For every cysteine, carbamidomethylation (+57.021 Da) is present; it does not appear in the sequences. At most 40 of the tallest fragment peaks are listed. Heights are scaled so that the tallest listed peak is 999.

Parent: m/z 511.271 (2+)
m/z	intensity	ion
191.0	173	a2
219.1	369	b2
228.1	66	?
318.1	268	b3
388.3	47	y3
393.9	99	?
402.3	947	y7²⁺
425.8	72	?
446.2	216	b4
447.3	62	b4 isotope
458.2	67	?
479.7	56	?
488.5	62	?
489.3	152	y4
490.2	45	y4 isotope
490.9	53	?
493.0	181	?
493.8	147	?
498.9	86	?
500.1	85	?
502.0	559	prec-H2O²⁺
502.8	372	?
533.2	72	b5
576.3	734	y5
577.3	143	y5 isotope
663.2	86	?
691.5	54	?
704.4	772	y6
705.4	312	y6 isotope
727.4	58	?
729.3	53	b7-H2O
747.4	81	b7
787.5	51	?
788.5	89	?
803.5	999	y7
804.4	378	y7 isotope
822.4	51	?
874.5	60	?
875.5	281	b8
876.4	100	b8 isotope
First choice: SMVQSTLQK
Chance of being right: 0.99
Modifications: none
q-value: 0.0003
Residues whose order the peaks leave open: S1-M2

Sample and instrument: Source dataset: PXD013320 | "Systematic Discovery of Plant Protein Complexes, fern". The sample under study is from Ceratopteris richardii. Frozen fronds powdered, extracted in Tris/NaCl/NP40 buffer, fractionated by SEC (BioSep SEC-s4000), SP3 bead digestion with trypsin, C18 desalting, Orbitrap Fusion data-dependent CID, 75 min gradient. Sample details: run type: fraction series; material: frond extract; extract: native extract, size exclusion chromatography. The peptides result from digestion with trypsin. The experiment used Orbitrap Fusion as its mass spectrometer. Expect fragment mass errors of up to 0.5 m/z.